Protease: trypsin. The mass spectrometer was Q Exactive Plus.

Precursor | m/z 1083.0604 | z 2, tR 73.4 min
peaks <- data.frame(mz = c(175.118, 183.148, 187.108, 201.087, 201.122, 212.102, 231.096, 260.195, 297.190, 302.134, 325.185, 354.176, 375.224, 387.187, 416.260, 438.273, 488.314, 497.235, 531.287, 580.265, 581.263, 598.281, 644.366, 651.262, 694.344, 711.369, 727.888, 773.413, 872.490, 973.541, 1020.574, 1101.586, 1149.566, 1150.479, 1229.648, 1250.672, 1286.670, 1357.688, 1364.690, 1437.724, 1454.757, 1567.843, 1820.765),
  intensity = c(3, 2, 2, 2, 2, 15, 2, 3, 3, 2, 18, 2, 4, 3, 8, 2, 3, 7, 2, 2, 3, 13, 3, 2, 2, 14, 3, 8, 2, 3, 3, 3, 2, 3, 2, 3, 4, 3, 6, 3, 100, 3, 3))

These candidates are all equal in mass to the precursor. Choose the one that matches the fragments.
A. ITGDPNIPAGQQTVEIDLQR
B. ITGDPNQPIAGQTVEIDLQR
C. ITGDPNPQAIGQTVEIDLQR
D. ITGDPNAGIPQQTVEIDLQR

It's A: ITGDPNIPAGQQTVEIDLQR. b and y ions matched in the spectrum: 17 for A, 12 for B, 11 for C and 12 for D.

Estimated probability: 99%
Peak assignments: 175.118 (y1), 201.122 (TV internal), 212.102 (PN internal), 325.185 (PNI internal), 354.176 (PAGQ internal), 387.187 (b4), 416.260 (y3), 531.287 (y4), 580.265 (b6-H2O), 581.263 (b6-NH3), 598.281 (b6), 644.366 (y5), 694.344 (b7-NH3), 711.369 (b7), 727.888 (y13^2), 773.413 (y6), 872.490 (y7), 973.541 (y8), 1101.586 (y9), 1229.648 (y10), 1286.670 (y11), 1357.688 (y12), 1437.724 (y13-NH3), 1454.757 (y13), 1567.843 (y14)